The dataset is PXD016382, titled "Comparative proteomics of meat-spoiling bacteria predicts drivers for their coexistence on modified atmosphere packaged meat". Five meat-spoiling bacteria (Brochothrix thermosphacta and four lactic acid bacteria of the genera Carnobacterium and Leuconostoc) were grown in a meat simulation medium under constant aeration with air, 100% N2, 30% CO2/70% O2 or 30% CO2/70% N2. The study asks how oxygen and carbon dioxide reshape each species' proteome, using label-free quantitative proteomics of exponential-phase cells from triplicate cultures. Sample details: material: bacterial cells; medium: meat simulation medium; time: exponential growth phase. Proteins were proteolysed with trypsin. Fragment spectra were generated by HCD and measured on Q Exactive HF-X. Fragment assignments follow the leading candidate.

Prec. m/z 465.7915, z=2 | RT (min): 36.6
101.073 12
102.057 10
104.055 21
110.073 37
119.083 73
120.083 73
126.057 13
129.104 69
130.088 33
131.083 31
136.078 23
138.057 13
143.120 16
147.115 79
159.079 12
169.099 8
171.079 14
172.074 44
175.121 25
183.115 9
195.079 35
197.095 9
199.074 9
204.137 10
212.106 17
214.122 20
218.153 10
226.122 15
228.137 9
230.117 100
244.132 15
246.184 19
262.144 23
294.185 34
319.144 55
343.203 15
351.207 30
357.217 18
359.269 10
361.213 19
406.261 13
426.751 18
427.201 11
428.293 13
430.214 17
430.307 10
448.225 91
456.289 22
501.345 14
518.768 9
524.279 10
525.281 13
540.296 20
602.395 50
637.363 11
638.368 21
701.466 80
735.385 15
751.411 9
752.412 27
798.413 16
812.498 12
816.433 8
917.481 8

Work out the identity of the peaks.
y1 +K (147.115); y2 +V (246.184); y3 +L (359.269); y4 +A (430.307); y5 +A (501.345); y6 +T (602.395); y7 +V (701.466); b2 +TQ (230.117); y1-H2O (129.104); y1-NH3 (130.088); y8-NH3 (812.498); y8-H2O++ (406.261); b2-H2O (212.106); internal-TAA-H2O (226.122); internal-TAA (244.132); internal-VTAA (343.203); internal-TAAL (357.217); Q immonium (101.073)

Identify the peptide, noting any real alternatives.
TQVTAALVK
Chance of being right: 99%
Could also be: none in contention

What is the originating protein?
Elongation factor Ts (tsf, A0AAW9JZS4, Carnobacterium maltaromaticum), residues 2 to 10.

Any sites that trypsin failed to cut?
There are none.

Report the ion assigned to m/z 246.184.
m/z 246.184 is identified as y2, representing the last 2 residues (VK), charge 1+.

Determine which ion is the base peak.
mz=230.117; ion=b2; description=the first 2 residues (TQ), charge 1+